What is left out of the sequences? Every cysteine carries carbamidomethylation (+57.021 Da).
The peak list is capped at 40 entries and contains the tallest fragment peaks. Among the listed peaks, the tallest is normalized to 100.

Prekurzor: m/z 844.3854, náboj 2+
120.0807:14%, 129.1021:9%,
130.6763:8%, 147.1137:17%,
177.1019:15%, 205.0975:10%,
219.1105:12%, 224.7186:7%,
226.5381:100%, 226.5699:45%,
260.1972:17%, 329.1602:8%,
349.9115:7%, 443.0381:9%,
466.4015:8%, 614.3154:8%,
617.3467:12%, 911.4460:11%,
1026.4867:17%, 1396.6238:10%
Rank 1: GFSGGQQDMYDEILK 0.99
Calculated mass: 1686.7559 Da
Cleavages seen: 7 of 14
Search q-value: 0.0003
Neutral mass: 1686.756 Da
Stretches of unproven order: G1-F2, G4-Q7, M9-Y10, D11-I13
Fragment ions:
- y1+, 147.1137
- y2+, 260.1972
- y5+, 617.3467
- y7+, 911.4460
- y8+, 1026.4867
- y12+, 1396.6238
- b2+, 205.0975
- y1-H2O+, 129.1021
- a2+, 177.1019
- Imm-F, 120.0807

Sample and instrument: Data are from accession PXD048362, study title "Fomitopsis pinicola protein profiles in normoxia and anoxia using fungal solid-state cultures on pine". Origin (species): Fomitopsis pinicola. Protein cleavage by trypsin. MS used: Orbitrap Exploris 480.